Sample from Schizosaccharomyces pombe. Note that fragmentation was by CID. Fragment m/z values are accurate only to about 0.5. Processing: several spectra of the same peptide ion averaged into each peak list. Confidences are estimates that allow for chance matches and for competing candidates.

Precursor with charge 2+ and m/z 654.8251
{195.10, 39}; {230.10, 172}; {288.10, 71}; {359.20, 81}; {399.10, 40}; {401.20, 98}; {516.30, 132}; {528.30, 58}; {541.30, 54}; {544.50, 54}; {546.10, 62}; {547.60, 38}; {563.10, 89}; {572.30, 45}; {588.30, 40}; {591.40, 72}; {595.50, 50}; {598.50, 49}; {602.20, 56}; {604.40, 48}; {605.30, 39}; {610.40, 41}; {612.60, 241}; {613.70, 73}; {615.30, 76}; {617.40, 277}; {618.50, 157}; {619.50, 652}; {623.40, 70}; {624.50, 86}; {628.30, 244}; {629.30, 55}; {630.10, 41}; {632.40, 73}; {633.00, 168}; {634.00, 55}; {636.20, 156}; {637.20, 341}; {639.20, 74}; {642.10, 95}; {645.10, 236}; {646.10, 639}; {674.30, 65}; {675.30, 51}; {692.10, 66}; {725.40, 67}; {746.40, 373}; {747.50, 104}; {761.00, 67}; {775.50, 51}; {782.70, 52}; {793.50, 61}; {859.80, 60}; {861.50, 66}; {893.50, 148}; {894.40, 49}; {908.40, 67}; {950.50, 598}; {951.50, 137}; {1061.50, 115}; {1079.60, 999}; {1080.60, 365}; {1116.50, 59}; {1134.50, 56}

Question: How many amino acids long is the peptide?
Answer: 11 amino acid residues.

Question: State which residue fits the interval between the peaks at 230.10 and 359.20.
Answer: Gap 129.10: glutamate (E), residue mass 129.04.

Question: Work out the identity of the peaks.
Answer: 288.10 [y2 +LR], 401.20 [y3 +I], 516.30 [y4 +D], 617.40 [y5 +T], 746.40 [y6 +E], 893.50 [y7 +F], 950.50 [y8 +G], 1079.60 [y9 +E], 604.40 [y10++ +Q], 230.10 [b2 +TQ], 359.20 [b3 +E], 563.10 [b5 +GF], 908.40 [b8 +ETD], 1134.50 [b10 +IL], 1061.50 [y9-H2O], 399.10 [b4-NH3], 674.30 [b6-H2O], 1116.50 [b10-H2O], 646.10 [prec-H2O++], 747.50 [y6 iso1], 894.40 [y7 iso1], 951.50 [y8 iso1], 1080.60 [y9 iso1]

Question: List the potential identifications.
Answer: TQEGFETDILR
Probability correct: 99%

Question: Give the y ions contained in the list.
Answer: y2, y3, y4, y5, y6, y7, y8, y9 and y10.

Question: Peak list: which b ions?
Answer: b2, b3, b5, b8 and b10.

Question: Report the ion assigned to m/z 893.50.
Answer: The ion y7 gives the peak at m/z 893.50; it corresponds to the last 7 residues (FETDILR), charge 1+.

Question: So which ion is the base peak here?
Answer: The signal at m/z 1079.60 corresponds to y9, namely the last 9 residues (EGFETDILR), charge 1+.